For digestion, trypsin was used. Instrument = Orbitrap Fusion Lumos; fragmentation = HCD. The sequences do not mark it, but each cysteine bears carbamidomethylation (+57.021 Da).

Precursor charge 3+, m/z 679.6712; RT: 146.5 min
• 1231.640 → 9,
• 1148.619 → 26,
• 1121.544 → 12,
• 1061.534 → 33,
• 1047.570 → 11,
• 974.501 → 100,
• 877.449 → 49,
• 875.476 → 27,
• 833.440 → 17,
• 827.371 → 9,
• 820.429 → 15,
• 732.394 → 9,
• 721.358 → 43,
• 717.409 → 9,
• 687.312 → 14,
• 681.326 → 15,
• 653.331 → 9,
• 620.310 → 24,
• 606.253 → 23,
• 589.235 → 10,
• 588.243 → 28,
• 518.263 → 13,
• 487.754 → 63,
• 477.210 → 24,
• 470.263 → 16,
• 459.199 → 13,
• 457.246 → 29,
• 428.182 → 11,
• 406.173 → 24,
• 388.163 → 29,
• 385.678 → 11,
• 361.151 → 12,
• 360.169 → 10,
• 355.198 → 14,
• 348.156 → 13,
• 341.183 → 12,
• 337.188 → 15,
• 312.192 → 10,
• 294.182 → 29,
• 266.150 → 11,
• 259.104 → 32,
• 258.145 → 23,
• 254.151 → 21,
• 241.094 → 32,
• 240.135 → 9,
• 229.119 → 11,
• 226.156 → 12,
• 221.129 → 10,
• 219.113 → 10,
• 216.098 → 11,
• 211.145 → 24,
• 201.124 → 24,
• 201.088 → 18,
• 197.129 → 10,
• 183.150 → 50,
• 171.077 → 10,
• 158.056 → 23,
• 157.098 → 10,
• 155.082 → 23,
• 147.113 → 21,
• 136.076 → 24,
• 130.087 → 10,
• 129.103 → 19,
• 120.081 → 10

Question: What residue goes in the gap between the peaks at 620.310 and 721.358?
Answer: The interval measures 101.048 and matches threonine (T), residue mass 101.048.

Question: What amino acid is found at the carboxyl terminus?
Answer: Lysine, written K.

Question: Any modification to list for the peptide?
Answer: Yes: carbamylation on the N-terminus.

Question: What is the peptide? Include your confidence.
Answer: [Carbamyl]-NTFAEVTGLSPGVTYYFK
P(correct): 0.90

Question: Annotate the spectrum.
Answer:
m/z 974.50: y8
m/z 487.75: y8(2+)
m/z 877.45: y7
m/z 721.36: y5
m/z 1061.53: y9
m/z 241.09: b2-18
m/z 259.10: b2
m/z 294.18: y2
m/z 388.16: b3-18
m/z 457.25: y3
m/z 588.24: b5-18
m/z 136.08: immonium Y
m/z 406.17: b3
m/z 477.21: b4
m/z 201.12: VT internal
m/z 620.31: y4
m/z 155.08: PG internal
m/z 606.25: b5
m/z 158.06: b1
m/z 258.15: VTG internal
m/z 254.15: PGV internal
m/z 147.11: y1
m/z 129.10: y1-18
m/z 201.09: AE internal
m/z 681.33: PGVTYY internal
m/z 820.43: y6
m/z 355.20: GLSP internal
m/z 687.31: b6-18
m/z 518.26: PGVTY internal
m/z 459.20: b4-18
m/z 348.16: FAE internal
m/z 341.18: SPGV internal
m/z 428.18: TYY internal
m/z 229.12: EV internal
m/z 130.09: y1-17
m/z 120.08: immonium F
m/z 219.11: FA internal
m/z 157.10: GV internal
m/z 240.14: VTG-18 internal
m/z 1231.64: y11

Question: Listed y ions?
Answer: y1, y2, y3, y4, y5, y6, y7, y8, y9 and y11.

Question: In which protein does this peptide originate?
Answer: Fibronectin (FN1, P02751), residues 959 to 976.

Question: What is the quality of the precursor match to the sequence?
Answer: Expected m/z 679.6703; deviation +1.3 ppm.

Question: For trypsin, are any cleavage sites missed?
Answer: No, none.